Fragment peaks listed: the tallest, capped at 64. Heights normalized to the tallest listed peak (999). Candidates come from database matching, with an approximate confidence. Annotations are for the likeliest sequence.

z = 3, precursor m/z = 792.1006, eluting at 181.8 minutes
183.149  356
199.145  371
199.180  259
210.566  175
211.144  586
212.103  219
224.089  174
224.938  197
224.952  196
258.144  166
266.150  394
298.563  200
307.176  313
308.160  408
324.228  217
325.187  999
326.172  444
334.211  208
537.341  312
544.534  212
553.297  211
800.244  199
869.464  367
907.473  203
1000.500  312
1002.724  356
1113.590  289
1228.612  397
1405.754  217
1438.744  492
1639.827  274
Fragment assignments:
183.149,int. PI-CO
199.145,int. VV
211.144,int. PI
212.103,b2
258.144,y2-NH3
307.176,b3-H2O
308.160,b3-NH3
324.228,int. PII
325.187,b3
326.172,int. PLD
537.341,b5
869.464,y7
1000.500,y8
1113.590,y9
1228.612,y10
1438.744,y12
1639.827,y14
Best hit: NPIIVVVSNPLDIMTHVAWQK (strong, 90%)
Monoisotopic mass: 2373.2879 Da | Precursor error: -3.3 ppm | Intensity explained: 67% | Cleavages seen: 9 of 20 | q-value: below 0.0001 | Measured neutral mass: 2373.280 Da

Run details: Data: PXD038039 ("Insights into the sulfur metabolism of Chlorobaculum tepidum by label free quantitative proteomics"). Species of origin: Chlorobaculum tepidum TLS. The enzyme used for digestion was trypsin. The fragments were produced by HCD.